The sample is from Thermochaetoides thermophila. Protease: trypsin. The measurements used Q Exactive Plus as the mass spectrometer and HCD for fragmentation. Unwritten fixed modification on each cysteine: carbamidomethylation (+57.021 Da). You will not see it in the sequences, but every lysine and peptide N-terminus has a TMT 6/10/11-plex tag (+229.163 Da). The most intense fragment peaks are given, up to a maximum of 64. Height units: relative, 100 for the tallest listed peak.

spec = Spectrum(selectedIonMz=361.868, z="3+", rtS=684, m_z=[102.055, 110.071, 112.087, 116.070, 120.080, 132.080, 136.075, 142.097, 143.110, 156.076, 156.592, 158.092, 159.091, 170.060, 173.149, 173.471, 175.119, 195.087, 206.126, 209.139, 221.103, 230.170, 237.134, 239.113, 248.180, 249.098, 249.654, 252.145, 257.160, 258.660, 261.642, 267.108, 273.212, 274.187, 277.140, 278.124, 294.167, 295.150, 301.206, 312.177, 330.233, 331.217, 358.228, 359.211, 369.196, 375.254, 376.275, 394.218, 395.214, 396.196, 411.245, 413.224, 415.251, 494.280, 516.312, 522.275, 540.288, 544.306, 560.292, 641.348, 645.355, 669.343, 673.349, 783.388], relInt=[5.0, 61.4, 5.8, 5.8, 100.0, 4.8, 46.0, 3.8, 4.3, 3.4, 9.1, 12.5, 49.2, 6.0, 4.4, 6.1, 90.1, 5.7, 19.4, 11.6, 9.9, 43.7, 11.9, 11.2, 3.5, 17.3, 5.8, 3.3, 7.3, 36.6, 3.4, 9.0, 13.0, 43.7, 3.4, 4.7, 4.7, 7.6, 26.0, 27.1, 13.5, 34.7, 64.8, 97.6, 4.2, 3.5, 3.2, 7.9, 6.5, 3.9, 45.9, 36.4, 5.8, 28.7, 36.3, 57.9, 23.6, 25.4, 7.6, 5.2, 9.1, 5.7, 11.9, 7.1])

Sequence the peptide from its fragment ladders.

Charge 3+ and m/z 361.868 put the neutral mass of the precursor at 1082.582 Da.

The y series is read from the C-terminus and starts from water plus a proton (19.018):
y1 175.119: +156.101 = R
y2 274.187: +99.068 = V
y3 411.245: +137.058 = H
y4 540.288: +129.043 = E
y6 783.388: +243.100 = a gap that could be D + Q, or E + N, or G + W
Delta (MH+ - last y): 300.20 = A with the terminal +229.16

We read the b series from the N-terminus, starting from a proton (1.007):
b1 301.206: +300.199 = A with the terminal +229.16
b2 358.228: +57.022 = G
b3 544.306: +186.078 = W
b4 673.349: +129.043 = E
Remainder from the last b ion to MH+ minus water: 392.23 = a gap (residues unknown)

Matched to AGWEHVR, 1082.582 Da calc.

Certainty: 0.99
Identified fragments: y1 175.119; b2 358.228; imm H 110.071; y4-H2O 522.275; imm W 159.091; y3 411.245; intact tag 230.170; y2 274.187; a3 516.312; b1 301.206; b3 544.306; y4 540.288; y3²⁺ 206.126; int. EH-H2O 249.098; a2 330.233; a1 273.212; y1-NH3 158.092; int. HV 237.134; b4 673.349; int. HV-CO 209.139; int. EH-CO 239.113; a4 645.355; int. EH 267.108; y3-NH3 394.218; y2-NH3 257.160; y6 783.388; imm R-NH3 112.087; imm E 102.055; y4-H2O²⁺ 261.642